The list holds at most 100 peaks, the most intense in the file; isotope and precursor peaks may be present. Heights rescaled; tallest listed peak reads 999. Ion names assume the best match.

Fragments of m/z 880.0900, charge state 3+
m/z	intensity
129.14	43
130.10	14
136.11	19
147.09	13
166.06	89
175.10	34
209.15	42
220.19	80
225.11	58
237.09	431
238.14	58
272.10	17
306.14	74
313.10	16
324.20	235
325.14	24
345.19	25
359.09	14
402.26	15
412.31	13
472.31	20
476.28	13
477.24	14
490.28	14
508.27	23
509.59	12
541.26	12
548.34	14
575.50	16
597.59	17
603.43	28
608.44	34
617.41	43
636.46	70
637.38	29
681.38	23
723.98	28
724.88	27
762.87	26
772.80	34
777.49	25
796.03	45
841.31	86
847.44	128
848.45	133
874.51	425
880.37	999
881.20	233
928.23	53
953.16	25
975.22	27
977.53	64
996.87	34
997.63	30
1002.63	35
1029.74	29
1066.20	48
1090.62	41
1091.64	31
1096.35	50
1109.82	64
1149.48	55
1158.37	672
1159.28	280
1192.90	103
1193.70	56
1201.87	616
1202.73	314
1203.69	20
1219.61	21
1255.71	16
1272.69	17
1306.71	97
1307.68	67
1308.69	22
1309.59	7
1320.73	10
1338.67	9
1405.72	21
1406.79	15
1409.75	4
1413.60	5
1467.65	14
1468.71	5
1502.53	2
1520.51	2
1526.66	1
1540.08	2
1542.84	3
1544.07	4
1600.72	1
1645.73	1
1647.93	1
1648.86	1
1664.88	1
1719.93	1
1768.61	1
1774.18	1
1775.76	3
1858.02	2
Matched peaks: y(1) = 175.10, y(3) = 345.19, y(5) = 636.46, y(7) = 848.45, y(8) = 977.53, y(9) = 1090.62, y(10) = 1219.61, y(11) = 1306.71, y(12) = 1405.72, y(13) = 1542.84, y(20)^2+ = 1109.82, y(21)^2+ = 1158.37, y(22)^2+ = 1201.87, b(2) = 237.09, b(3) = 324.20, b(12)^2+ = 617.41, y(23)-H2O^3+ = 841.31, b(2)-NH3 = 220.19, b(3)-H2O = 306.14, a(2) = 209.15, y(23)^3+ or b(9)-NH3 = 847.44, y(22)-H2O^2+ or y(22)-NH3^2+ = 1192.90, prec-H2O^3+ = 874.51, Y immonium = 136.11, y(5) M+1 = 637.38, y(9) M+1 = 1091.64, y(11) M+1 = 1307.68, y(12) M+1 = 1406.79
Call: VHSPSGAVEECHVSELEPDKYAVR
Estimated confidence: 99%
Runners-up: -
Modifications: none
Precursor error: -0.4 ppm
Share of listed intensity explained: 53%
Bonds covered: 13 of 23
Source protein: Filamin-B (Flnb, Q80X90)
Position in protein: 2323-2346
Protein's organism: Mus musculus
Order taken from the database: V1-H2, S5-C11, P18-D19, K20-Y21, A22-V23

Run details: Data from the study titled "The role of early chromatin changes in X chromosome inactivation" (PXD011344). The material is from Mus musculus. Sample conditions: strain: TX1072 female embryonic stem cell line or derived clone; material: embryonic stem cell nuclear extract; extract: anti-FLAG immunoprecipitation, on-bead digest. The peptides result from digestion with trypsin. The peptide ions were fragmented by HCD; the mass spectrometer was Orbitrap Fusion. Fragment tolerance: 0.5 m/z.